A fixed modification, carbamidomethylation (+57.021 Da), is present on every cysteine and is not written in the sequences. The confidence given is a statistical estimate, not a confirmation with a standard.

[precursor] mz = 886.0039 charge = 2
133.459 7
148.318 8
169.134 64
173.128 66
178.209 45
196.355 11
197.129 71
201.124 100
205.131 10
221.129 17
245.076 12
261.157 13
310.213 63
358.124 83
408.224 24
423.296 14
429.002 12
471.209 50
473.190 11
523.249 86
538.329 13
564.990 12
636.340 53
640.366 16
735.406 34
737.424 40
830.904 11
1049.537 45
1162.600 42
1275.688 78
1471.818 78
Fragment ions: y2 +NK 261.157, y3 +F 408.224, y4 +N(deam) 523.249, y5 +I 636.340, y6 +V 735.406, y9 +DQA 1049.537, y10 +L 1162.600, y11 +L 1275.688, y13 +PV 1471.818, b2 +SI 201.124, a2 173.128, internal VP-CO 169.134, internal VP 197.129, internal IVP 310.213, internal PVLL 423.296
Candidates:
1. SIVPVLLDQAVIN(deam)FNK - 0.98
PTMs: deamidation on N13
Formula: C82H135N19O24
Calculated mass: 1769.9927 Da
Mass error: +0.3 ppm
Share of listed intensity explained: 70%
Bond coverage: 10 of 15
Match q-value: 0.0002
Neutral mass: 1769.993 Da
Order not shown by the fragments: S1-I2, P4-V5, D8-A10, N15-K16

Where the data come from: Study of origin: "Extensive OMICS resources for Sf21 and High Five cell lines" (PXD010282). Organisms in this study: Spodoptera frugiperda and Trichoplusia ni. Sample details: strain: High Five; material: cells; extract: tryptic peptides, high pH reversed-phase prefractionated; method: MaxQuant Andromeda peak list, HCD FTMS. Digestion: trypsin. Multiply charged fragments may be listed at their singly charged m/z, since the data were charge-deconvoluted.